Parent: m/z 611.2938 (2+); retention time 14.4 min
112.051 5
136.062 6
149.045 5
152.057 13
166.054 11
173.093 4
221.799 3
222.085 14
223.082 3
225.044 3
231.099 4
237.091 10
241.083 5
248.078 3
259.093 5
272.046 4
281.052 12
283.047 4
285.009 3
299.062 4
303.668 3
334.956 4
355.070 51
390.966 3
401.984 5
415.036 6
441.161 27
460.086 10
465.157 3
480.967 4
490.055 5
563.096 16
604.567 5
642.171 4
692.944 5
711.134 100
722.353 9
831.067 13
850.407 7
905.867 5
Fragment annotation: 166.054 (y1+) | 237.091 (y2+) | 722.353 (y6+) | 850.407 (y7+) | 259.093 (b2+) | 173.093 (y2-CH4SO+) | 241.083 (b2-H2O+) | 231.099 (a2+)
ID: EEIQKQTQAM[+15.9949]
Estimated probability: 0.90
Modified residues: oxidation on M10 | Mass error: +1.9 ppm | Intensity explained: 14% | Backbone bonds with an ion: 5 of 9 | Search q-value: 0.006 | Protein match: GTPase IMAP family member 4 (GIMAP4, Q9NUV9) | Position in protein: 231-240 | Measured neutral mass: 1220.573 Da | Order not fixed by the main ion series: K5-Q8

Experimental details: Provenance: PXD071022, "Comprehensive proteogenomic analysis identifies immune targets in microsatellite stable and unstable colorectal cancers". The analysed material came from Homo sapiens. Experimental condition: material: primary tumor tissue (rectum); clinical group: rectum adenocarcinoma; extract: HLA class I peptides (W6/32 immunoprecipitation). Was there a digestion step? No, the peptides were measured without protease treatment. The mass spectrometer used for acquisition was Orbitrap Ascend.